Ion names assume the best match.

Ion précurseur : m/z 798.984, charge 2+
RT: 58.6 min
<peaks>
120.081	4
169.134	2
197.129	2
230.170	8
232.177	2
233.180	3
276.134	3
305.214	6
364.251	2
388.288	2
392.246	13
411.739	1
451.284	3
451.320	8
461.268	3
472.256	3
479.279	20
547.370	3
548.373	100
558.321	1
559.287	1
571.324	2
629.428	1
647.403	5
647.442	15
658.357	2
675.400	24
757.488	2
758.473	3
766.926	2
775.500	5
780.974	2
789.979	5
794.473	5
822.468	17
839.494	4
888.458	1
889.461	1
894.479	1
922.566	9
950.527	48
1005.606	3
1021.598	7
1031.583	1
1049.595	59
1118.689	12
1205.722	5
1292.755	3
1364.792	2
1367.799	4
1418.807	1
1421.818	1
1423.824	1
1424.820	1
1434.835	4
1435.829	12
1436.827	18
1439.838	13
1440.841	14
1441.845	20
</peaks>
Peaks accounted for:
120.081  imm(F)
169.134  PV-CO internal
197.129  PV internal
276.134  FQ internal
305.214  cleaved tag
364.251  a1+
392.246  b1+
451.284  a2+
451.320  y1+
461.268  b2-H2O+
472.256  PVFQ internal
479.279  b2+
548.373  y2+
558.321  b3-H2O+
571.324  PVFQV internal
629.428  y3-H2O+
647.403  a4+
647.442  y3+
675.400  b4+
757.488  y4-H2O+
758.473  y4-NH3+
775.500  y4+
789.979  prec-H2O++
794.473  a5+
822.468  b5+
922.566  y5+
950.527  b6+
1021.598  a7+
1031.583  b7-H2O+
1049.595  b7+
1118.689  y7+
1205.722  y8+
Assignment: (+304.21)-SSPVFQVPK(+304.21), firm
PTMs: a TMTpro tag on the N-terminus and a TMTpro tag on K9 | Theoretical neutral mass: 1595.9532 Da | Explained intensity: 75% | Bonds covered: 7 of 8 | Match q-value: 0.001 | Organism: Mus musculus | Neutral mass: 1595.953 Da | Residues the ladder does not order: P3-V4

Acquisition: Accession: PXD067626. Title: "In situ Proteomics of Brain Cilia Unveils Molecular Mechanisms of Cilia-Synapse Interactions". Taxon: Mus musculus. The sample: extract: streptavidin-enriched biotinylated proteins; fraction: fraction 10. Peptides were generated by digestion with trypsin. The fragments were produced by HCD.